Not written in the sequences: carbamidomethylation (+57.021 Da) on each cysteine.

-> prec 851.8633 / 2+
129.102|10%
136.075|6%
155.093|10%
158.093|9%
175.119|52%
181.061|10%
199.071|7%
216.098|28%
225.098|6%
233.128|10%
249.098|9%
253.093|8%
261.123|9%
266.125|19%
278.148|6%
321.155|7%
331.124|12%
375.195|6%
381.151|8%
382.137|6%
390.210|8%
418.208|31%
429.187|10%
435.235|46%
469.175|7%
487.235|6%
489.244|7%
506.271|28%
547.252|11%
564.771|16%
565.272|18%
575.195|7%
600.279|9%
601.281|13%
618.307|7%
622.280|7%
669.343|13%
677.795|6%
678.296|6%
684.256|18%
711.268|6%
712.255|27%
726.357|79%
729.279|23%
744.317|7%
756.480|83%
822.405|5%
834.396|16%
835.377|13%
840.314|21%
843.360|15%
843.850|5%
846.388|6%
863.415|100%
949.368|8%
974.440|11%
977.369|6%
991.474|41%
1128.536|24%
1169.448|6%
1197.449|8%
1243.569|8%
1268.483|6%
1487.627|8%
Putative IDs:
  SQDEDHQHGYAPYR [0.99]
Chemical formula: C72H99N23O26
Mass error: -0.7 ppm
Share of listed intensity explained: 74%
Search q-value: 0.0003
Source protein: Surface antigen, putative (TDE_1636, Q73M73)
Organism: Treponema denticola
Precursor neutral mass: 1701.712 Da
Order taken from the database: S1-Q2, P12-Y13
Fragment assignments: y1 at 175.119, y3 at 435.235, y4 at 506.271, y5 at 669.343, y6 at 726.357, y7 at 863.415, y8 at 991.474, y9 at 1128.536, y9++ at 564.771, y10 at 1243.569, y10++ at 622.280, y12 at 1487.627, y12++ at 744.317, b2 at 216.098, b3 at 331.124, b5 at 575.195, b6 at 712.255, b7 at 840.314, b8 at 977.369, b10 at 1197.449, b11 at 1268.483, y1-NH3 at 158.093, y2-NH3 at 321.155, y3-NH3 at 418.208, y4-NH3 at 489.244, y7-NH3 at 846.388, y8-NH3 at 974.440, y11-H2O++ at 677.795, y11-NH3++ at 678.296, b2-NH3 at 199.071, a6 at 684.256, precursor-NH3++ at 843.360, internal DH-CO at 225.098, internal PY-CO at 233.128, internal DH at 253.093, internal PY at 261.123, internal HQ at 266.125, internal DHQ at 381.151, internal EDH at 382.137, internal HGYA at 429.187, Y immonium at 136.075, y9++ isotope at 565.272

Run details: This sample is of Treponema denticola ATCC 35405 origin. Conditions of this sample: strain: ATCC 35405. Digestion of the proteins employed trypsin. Which instrument and fragmentation? Q Exactive and HCD.